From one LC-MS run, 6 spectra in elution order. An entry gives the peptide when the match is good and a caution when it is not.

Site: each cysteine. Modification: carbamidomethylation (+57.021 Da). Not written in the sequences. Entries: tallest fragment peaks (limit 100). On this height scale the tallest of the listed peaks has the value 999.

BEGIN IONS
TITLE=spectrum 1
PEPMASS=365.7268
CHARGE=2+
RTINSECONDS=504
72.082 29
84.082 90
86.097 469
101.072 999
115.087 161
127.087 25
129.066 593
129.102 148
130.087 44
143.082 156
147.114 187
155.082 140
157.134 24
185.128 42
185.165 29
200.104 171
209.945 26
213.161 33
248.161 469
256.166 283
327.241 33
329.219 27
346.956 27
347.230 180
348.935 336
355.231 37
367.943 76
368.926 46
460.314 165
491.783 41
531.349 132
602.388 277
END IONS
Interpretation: GAAALVTK
Confidence: near certain, 99%
Matched intensity: 86%
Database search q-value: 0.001
Fragment annotation:
72.08,imm V
84.08,imm K-17
86.10,imm L/I
101.07,a2
115.09,internal AA-28
129.07,b2
129.10,y1-18
130.09,y1-17
143.08,internal AA
147.11,y1
157.13,internal AL-28
185.13,internal AL
185.17,internal LV-28
200.10,b3
213.16,internal LV
248.16,y2
256.17,internal AAL
329.22,y3-18
347.23,y3
460.31,y4
531.35,y5
602.39,y6

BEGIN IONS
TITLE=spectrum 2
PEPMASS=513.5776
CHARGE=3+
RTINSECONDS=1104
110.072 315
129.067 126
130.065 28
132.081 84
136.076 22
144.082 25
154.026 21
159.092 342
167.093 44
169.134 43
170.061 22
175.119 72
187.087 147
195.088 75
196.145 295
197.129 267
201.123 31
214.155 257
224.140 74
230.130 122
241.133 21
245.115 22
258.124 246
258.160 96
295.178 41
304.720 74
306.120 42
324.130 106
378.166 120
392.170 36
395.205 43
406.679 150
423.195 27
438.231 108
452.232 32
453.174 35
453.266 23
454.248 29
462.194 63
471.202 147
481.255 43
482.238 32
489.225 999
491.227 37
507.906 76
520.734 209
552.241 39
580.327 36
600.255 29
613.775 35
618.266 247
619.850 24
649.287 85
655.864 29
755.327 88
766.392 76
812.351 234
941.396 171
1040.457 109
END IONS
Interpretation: QIAWVEGHEPGCR
Confidence: near certain, 99%
Matched intensity: 74%
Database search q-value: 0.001
Fragment annotation:
110.07,imm H
159.09,imm W
167.09,internal GH-28
175.12,y1
195.09,internal GH
214.16,a2
224.14,b2-18
230.13,internal AW-28
245.12,y4^2
258.12,internal AW
295.18,b3-18
306.12,internal EGH-18
324.13,internal EGH
378.17,y6^2
392.17,y3
406.68,y7^2
452.23,b8-18^2
453.17,internal EGHE
462.19,y8-18^2
471.20,y8^2
481.26,b4-18
482.24,b4-17
489.23,y4
507.91,p-17^3
520.73,y9^2
580.33,b5-18
600.26,y5-18
613.78,y10^2
618.27,y5
649.29,y11^2
755.33,y6
766.39,b7-18
812.35,y7
941.40,y8
1040.46,y9

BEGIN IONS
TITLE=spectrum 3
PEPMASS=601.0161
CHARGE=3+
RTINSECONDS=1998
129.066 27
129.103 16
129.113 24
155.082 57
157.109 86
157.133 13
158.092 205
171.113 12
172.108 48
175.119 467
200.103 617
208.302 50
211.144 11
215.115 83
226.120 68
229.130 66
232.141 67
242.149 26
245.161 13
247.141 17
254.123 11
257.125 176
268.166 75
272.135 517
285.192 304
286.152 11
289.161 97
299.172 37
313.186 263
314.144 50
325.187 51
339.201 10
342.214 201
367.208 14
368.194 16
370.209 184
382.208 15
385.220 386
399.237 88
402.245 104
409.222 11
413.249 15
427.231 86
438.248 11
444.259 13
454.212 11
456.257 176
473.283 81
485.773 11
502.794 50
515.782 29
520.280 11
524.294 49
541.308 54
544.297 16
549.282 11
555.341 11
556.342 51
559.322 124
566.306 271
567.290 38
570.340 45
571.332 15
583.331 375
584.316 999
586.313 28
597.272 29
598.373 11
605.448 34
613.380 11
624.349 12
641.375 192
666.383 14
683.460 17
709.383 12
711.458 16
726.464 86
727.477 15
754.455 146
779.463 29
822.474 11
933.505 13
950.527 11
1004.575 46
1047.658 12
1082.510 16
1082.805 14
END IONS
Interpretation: none found

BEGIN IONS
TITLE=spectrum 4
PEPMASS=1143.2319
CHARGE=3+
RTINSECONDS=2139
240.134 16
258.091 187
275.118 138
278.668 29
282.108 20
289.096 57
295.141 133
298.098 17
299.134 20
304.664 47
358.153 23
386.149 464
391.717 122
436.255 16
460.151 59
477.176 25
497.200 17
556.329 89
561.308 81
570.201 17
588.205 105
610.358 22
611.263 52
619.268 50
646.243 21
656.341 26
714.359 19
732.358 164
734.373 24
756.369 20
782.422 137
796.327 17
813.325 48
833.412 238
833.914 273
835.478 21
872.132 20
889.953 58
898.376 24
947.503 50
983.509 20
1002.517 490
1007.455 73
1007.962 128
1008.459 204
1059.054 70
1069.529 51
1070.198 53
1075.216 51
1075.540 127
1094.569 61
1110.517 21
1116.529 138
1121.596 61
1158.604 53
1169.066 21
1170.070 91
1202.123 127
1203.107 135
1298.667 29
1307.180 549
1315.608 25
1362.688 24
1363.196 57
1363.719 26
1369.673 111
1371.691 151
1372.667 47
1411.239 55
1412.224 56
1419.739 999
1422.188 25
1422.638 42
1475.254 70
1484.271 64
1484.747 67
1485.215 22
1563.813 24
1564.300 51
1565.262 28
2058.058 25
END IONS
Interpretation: DSPCQPQPLSQALPQLPGSSSEPLEPEPGRAR via the M+2 peak
Confidence: very likely, 90%
Matched intensity: 64%
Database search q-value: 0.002
Fragment annotation:
258.09,internal PC
278.67,y5^2
282.11,b3-18
289.10,internal CQ
386.15,internal PCQ
391.72,y7^2
436.26,internal PQPL
460.15,b4
556.33,y5
561.31,y10^2
570.20,b5-18
588.21,b5
610.36,internal PLSQAL
611.26,internal PCQPQ
756.37,y14^2
782.42,y7
813.33,b7
833.41,y16^2
833.91,y16^2 iso1
889.95,y17^2
1002.52,y19^2
1059.05,y20^2
1075.22,y30^3
1094.57,y21^2
1121.60,y10
1158.60,y22^2
1202.12,y23^2
1298.67,y25-17^2
1307.18,y25^2
1362.69,y26-17^2
1363.20,y26-17^2 iso1
1411.24,y27-17^2
1419.74,y27^2
1475.25,y28-17^2
1563.81,y29^2

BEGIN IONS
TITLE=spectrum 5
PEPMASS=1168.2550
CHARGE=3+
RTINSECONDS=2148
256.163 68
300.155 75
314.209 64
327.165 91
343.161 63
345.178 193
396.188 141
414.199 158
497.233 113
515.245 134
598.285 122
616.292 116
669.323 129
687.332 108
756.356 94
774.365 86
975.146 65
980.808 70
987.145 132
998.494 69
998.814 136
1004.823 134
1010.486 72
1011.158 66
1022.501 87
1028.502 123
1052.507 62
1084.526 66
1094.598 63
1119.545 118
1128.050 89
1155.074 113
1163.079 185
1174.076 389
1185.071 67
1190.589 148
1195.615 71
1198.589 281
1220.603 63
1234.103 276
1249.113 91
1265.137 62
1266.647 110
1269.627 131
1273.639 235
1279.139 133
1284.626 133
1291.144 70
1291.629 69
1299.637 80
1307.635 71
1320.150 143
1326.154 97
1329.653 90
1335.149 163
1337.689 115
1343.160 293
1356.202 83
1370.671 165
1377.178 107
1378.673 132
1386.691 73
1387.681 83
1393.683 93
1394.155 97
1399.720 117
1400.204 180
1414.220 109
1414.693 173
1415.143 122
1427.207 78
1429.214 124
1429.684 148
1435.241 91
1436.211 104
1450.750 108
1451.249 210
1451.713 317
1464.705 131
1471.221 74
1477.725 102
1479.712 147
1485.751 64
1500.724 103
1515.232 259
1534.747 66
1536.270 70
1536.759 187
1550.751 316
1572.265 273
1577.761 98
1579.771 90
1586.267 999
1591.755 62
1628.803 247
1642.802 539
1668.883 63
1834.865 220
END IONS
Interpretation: ATATSTTASPLRDGFGGQDGGELRPLQSEGAAALVT
Confidence: near certain, 99%
Matched intensity: 43%
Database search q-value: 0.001
Fragment annotation:
256.16,internal AAL
300.16,internal GEL
314.21,y3-18
327.17,b4-18
345.18,b4
414.20,b5-18
515.25,b6-18
616.29,b7-18
687.33,b8-18
774.37,b9-18
1174.08,b24^2
1273.64,b13
1279.14,b26^2
1343.16,b27^2
1356.20,y27^2
1386.69,b28^2
1399.72,y28^2
1435.24,y29^2
1471.22,b30-17^2
1477.73,b15
1479.71,b30^2
1485.75,y30^2
1515.23,b31^2
1534.75,b16
1536.27,y31^2
1536.76,y31^2 iso1
1550.75,b32^2
1577.76,b33-17^2
1579.77,y32^2
1586.27,b33^2
1591.76,b17
1642.80,b34^2
1668.88,y17
1834.87,b19

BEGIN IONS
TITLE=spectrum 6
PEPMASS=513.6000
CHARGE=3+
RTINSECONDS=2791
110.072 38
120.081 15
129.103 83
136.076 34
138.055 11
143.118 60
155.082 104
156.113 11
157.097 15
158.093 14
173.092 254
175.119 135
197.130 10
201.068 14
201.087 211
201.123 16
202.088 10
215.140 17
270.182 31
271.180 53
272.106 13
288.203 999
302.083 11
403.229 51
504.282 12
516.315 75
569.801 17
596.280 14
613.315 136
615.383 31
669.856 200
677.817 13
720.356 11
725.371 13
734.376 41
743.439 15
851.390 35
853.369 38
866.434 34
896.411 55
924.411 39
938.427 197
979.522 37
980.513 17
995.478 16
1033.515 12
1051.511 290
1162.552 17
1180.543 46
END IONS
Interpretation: AEISMLEGAVLDIR with a sodium ion in place of a proton (+21.982 Da) (unlocalised)
Confidence: very likely, 90%
Fragment annotation:
158.09,y1-17
173.09,a2
175.12,y1
201.09,b2
201.12,internal IS
271.18,y2-17
288.20,y2
403.23,y3
504.28,y9^2
516.32,y4
569.80,y10^2
613.32,y11^2
615.38,y5
669.86,y12^2
725.37,y13-18^2
734.38,y13^2
743.44,y7
853.37,b8
896.41,a9
924.41,b9

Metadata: Biological source: Homo sapiens. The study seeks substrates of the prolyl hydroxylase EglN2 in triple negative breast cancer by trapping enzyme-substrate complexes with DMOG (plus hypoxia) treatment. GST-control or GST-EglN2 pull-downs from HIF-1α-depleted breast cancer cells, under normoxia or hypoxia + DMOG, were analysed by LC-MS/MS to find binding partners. The sample: material: cell lysate GST pull-down; extract: GST affinity purification, tryptic peptides. Digestion: trypsin. Spectra were recorded on Q Exactive using HCD fragmentation.